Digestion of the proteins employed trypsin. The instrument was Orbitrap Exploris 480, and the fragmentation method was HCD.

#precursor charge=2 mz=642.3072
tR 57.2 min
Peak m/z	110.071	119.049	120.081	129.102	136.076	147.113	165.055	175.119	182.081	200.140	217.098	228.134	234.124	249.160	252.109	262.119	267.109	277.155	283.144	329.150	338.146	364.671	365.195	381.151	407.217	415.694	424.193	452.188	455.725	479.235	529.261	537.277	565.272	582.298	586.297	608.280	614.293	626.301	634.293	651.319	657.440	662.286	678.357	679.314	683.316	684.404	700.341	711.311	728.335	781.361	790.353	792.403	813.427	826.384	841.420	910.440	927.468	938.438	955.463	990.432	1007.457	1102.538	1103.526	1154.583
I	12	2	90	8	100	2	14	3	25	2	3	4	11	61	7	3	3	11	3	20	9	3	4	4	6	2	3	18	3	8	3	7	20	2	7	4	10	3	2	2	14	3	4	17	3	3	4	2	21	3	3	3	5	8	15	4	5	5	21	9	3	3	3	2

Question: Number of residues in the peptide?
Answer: 10 residues in total.

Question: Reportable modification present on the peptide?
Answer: None.

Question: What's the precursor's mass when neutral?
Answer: 1282.600 Da [(m/z − 1.00728) × 2].

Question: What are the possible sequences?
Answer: YIAEHNINFY
Assignment confidence: secure

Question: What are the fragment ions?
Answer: 110.071 is imm(H), 120.081 is imm(F), 136.076 is imm(Y), 182.081 is y1, 200.140 is NI-CO internal, 228.134 is NI internal, 234.124 is NF-CO internal, 249.160 is a2, 252.109 is HN internal, 262.119 is NF internal, 267.109 is EH internal, 277.155 is b2, 329.150 is y2, 338.146 is AEH internal, 364.671 is b6++, 365.195 is HNI internal, 381.151 is EHN internal, 452.188 is AEHN internal, 479.235 is HNIN internal, 586.297 is a5, 614.293 is b5, 700.341 is a6, 711.311 is b6-NH3, 728.335 is b6, 790.353 is y6-NH3, 813.427 is a7, 841.420 is b7, 927.468 is a8, 938.438 is b8-NH3, 955.463 is b8, 990.432 is y8-NH3, 1007.457 is y8, 1102.538 is b9